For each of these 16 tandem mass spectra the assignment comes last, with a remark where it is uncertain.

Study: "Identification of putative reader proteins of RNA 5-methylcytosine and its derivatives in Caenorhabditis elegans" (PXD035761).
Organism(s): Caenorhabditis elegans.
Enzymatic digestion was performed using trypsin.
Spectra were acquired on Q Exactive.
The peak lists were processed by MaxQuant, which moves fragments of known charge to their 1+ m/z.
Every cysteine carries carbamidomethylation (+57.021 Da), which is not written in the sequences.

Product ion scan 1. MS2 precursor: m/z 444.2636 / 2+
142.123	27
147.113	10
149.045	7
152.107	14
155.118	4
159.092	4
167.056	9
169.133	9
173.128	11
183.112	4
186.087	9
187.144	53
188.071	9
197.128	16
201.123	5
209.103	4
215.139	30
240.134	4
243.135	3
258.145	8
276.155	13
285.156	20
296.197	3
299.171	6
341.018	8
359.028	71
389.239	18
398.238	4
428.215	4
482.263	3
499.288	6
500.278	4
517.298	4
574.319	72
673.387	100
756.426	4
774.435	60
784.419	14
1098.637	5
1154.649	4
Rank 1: LTVGQLEK (99%)
Explained intensity: 70% | Order not fixed by the main ion series: none
Fragment ions:
147.113: y1
173.128: int. TV-CO
183.112: int. TV-H2O
186.087: int. GQ
187.144: a2
197.128: b2-H2O
201.123: int. TV
215.139: b2
243.135: int. LE
258.145: y2-H2O
276.155: y2
285.156: int. VGQ
296.197: b3-H2O
299.171: int. GQL
389.239: y3
398.238: int. VGQL
428.215: int. GQLE
482.263: b5-NH3
499.288: b5
517.298: y4
574.319: y5
673.387: y6
756.426: y7-H2O
774.435: y7

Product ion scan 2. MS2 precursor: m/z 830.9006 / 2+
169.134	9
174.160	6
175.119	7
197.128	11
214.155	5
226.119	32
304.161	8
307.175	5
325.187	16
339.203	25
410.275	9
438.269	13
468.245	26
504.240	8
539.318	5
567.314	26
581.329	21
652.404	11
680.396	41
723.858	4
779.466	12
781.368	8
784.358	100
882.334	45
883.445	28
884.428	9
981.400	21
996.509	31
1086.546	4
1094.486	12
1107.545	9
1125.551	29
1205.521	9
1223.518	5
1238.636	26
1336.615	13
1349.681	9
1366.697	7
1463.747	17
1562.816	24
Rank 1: not identified

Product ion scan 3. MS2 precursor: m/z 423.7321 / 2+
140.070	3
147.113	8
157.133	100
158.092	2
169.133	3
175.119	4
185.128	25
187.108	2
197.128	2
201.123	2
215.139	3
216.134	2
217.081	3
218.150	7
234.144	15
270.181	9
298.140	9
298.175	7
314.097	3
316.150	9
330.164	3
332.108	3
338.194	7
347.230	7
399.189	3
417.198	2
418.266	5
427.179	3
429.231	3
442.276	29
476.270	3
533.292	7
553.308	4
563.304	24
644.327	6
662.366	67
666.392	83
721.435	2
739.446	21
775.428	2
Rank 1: ALEDSLAK (90%)
Explained intensity: 37% | Species: Caenorhabditis elegans | Order not fixed by the main ion series: A1-L2, S5-L6
Fragment ions:
147.113: y1
157.133: a2
185.128: b2
201.123: y2-NH3
218.150: y2
298.140: int. DSL-H2O
314.097: int. EDS-H2O
316.150: int. DSL
332.108: int. EDS
418.266: y4
533.292: y5
644.327: y6-H2O

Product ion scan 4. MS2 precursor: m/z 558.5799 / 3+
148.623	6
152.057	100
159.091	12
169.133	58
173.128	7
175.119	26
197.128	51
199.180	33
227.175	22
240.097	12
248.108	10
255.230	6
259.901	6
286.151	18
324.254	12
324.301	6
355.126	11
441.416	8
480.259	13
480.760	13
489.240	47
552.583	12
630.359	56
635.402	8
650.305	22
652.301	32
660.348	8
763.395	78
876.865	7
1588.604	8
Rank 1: no peptide assigned

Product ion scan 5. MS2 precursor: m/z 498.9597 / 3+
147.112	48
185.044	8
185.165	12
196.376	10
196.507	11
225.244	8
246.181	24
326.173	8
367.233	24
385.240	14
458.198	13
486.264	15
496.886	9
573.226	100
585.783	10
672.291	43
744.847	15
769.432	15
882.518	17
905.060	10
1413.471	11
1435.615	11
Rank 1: unknown

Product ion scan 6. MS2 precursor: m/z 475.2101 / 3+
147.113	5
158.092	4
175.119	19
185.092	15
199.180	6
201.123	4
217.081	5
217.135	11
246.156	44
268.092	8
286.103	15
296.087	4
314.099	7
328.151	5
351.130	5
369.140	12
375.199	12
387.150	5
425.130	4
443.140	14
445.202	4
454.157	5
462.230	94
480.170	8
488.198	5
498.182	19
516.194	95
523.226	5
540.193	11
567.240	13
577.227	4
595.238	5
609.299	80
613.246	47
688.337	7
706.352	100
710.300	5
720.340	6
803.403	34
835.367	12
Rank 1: no reliable match

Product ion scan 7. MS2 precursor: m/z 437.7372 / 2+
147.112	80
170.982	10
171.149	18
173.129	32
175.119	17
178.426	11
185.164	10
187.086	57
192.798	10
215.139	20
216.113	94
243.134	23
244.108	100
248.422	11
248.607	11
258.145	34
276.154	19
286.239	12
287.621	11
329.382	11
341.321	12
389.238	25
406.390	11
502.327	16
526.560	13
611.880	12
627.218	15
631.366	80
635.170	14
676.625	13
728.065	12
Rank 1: GWEILEK (90%)
Explained intensity: 60% | Species: Caenorhabditis elegans | Order not fixed by the main ion series: G1-W2
Fragment ions:
147.112: y1
215.139: int. EI-CO
216.113: a2
243.134: int. EI
244.108: b2
258.145: y2-H2O
276.154: y2
389.238: y3
502.327: y4
631.366: y5

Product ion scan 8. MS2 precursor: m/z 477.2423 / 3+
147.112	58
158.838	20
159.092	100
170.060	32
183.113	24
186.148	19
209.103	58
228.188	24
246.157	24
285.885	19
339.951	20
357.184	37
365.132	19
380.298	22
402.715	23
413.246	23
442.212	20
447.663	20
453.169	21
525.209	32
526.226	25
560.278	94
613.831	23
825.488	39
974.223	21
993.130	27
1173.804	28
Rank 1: no peptide assigned

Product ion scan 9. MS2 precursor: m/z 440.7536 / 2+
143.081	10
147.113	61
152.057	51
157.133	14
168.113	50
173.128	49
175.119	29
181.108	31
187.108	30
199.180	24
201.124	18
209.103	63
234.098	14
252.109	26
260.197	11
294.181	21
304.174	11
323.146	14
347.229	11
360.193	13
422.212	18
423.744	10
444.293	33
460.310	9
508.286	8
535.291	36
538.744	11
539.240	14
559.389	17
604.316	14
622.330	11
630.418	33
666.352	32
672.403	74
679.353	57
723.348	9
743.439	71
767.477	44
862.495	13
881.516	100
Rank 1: HALDGLVR (70%)
Fragment ions:
175.119: y1
181.108: a2
209.103: b2
304.174: b3-H2O
444.293: y4
672.403: y6
743.439: y7

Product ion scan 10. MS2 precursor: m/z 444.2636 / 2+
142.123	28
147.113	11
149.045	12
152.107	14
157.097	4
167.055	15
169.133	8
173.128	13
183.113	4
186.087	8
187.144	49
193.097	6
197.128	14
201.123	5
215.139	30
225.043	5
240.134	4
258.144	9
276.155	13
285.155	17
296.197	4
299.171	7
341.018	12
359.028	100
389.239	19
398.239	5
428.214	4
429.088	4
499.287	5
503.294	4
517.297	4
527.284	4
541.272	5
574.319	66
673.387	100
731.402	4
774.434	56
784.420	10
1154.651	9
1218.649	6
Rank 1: LTVGQLEK (99%)
Explained intensity: 64% | Order not fixed by the main ion series: none
Fragment ions:
147.113: y1
157.097: int. VG
173.128: int. TV-CO
183.113: int. TV-H2O
186.087: int. GQ
187.144: a2
197.128: b2-H2O
201.123: int. TV
215.139: b2
258.144: y2-H2O
276.155: y2
285.155: int. VGQ
296.197: b3-H2O
299.171: int. GQL
389.239: y3
398.239: int. VGQL
428.214: int. GQLE
499.287: b5
517.297: y4
574.319: y5
673.387: y6
774.434: y7

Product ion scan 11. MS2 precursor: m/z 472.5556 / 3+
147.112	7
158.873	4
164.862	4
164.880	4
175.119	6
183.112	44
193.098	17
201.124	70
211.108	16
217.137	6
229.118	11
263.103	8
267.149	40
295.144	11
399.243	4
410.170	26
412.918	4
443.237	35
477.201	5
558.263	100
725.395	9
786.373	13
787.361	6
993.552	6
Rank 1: no peptide assigned

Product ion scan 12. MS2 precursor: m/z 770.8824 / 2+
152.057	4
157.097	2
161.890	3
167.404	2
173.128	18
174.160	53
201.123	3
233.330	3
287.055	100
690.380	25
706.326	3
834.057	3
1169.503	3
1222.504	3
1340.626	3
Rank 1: LSKEVMFTEDDVK (60%)
Fragment ions:
173.128: a2
201.123: b2
706.326: y6
1340.626: y11

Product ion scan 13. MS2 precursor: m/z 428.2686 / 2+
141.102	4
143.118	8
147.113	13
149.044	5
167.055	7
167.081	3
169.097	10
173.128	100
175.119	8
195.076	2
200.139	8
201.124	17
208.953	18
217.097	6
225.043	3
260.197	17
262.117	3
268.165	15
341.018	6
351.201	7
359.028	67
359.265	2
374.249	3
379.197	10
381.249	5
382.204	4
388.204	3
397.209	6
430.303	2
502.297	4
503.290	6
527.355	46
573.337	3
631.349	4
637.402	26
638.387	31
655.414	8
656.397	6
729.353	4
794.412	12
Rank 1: SLQPAVLK (98%)
Explained intensity: 53% | Species: Caenorhabditis elegans | Order not fixed by the main ion series: S1-L2
Fragment ions:
141.102: int. PA-CO
147.113: y1
169.097: int. PA
173.128: a2
201.124: b2
260.197: y2
268.165: int. PAV
359.265: y3
381.249: int. PAVL
430.303: y4
527.355: y5
638.387: y6-NH3
655.414: y6

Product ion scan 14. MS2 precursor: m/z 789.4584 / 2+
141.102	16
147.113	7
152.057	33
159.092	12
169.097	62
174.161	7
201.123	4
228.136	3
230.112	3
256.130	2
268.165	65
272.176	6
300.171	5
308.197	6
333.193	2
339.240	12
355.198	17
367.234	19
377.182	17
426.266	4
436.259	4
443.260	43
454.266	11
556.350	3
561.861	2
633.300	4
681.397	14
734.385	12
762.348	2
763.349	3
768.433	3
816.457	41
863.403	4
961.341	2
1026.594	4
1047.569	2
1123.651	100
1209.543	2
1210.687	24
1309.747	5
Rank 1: none found

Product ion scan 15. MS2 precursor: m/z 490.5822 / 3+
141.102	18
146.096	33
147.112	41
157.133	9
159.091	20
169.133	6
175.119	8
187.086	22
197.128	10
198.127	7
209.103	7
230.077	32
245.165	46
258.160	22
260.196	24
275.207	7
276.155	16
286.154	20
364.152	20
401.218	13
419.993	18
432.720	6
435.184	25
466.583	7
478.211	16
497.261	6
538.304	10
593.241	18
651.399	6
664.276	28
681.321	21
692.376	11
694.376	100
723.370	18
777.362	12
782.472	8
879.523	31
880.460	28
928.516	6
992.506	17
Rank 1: no reliable match

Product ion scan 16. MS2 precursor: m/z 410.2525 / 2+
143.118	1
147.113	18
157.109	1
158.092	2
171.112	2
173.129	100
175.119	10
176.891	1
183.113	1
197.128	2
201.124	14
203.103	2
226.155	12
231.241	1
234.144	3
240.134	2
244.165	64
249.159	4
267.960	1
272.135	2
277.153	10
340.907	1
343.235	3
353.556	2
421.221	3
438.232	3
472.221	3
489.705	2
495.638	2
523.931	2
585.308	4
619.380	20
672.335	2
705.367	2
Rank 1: SILYVPK (40%)
Fragment ions:
147.113: y1
173.129: a2
183.113: b2-H2O
197.128: int. VP
201.124: b2
226.155: y2-H2O
244.165: y2
249.159: int. LY-CO
277.153: int. LY
343.235: y3
619.380: y5